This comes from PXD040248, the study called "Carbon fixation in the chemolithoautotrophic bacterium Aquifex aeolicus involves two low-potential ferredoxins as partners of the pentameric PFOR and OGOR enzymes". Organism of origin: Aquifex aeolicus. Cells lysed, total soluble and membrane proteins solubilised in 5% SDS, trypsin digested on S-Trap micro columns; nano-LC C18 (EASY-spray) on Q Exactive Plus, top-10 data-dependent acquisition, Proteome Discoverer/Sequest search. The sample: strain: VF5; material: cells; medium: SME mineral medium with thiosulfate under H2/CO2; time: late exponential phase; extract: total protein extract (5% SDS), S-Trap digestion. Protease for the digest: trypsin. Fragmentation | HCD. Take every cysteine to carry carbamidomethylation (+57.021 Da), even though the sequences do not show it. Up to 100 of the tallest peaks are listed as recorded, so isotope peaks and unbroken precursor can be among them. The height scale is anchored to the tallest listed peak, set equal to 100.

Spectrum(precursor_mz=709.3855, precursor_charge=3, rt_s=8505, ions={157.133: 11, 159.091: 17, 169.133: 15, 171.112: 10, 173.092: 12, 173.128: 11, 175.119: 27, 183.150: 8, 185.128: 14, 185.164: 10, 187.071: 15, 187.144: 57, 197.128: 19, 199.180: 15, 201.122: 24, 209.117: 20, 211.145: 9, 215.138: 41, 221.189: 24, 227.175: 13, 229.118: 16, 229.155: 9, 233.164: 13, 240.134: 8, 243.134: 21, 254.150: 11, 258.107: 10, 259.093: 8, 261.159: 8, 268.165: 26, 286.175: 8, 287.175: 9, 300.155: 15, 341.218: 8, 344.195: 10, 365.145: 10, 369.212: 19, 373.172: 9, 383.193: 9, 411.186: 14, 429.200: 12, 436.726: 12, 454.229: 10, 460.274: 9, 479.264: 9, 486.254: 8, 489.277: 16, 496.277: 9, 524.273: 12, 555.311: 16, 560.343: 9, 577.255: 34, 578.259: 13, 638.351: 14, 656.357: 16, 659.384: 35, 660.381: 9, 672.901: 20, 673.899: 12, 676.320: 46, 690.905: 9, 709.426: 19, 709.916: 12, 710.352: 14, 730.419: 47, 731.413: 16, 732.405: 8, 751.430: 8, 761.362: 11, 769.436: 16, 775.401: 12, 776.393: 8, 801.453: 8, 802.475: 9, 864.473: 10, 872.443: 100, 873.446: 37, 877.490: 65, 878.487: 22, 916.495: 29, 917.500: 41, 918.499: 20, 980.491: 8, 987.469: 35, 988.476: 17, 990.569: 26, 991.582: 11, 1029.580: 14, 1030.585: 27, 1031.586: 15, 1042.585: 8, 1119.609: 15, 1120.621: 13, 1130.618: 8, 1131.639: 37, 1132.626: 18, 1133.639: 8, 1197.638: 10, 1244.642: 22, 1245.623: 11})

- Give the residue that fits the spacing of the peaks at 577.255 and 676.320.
  That is a gap of 99.065, so it matches valine (V) (residue mass 99.068).

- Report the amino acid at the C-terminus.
  R, that is, arginine.

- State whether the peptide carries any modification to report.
  No, none.

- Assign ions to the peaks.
  y1 +R at 175.119; y5 at 577.255; y6 +V at 676.320; y8 +PV at 872.443; y8++ at 436.726; y9 +D at 987.469; b2 +TI at 215.138; b3 +A at 286.175; b7 at 656.357; b8 +L at 769.436; b2-H2O at 197.128; b3-H2O at 268.165; b4-H2O at 383.193; b5-H2O at 454.229; b7-H2O at 638.351; b8-H2O at 751.430; a2 at 187.144; internal ADA at 258.107; internal GSLD at 373.172; y5 iso1 at 578.259; y8 iso1 at 873.446; y9 iso1 at 988.476

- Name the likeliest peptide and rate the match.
  TIADAIALLGSLDPVVGETDR, probability 99%
Another precursor seems to contribute: EGIELFAGLGSAVR [z=2] - b2 at 187.071; b3 at 300.155; y5 at 489.277; y7 at 659.384; y8 at 730.419; y9 at 877.490; y10 at 990.569; y11 at 1119.609; b13 at 1244.642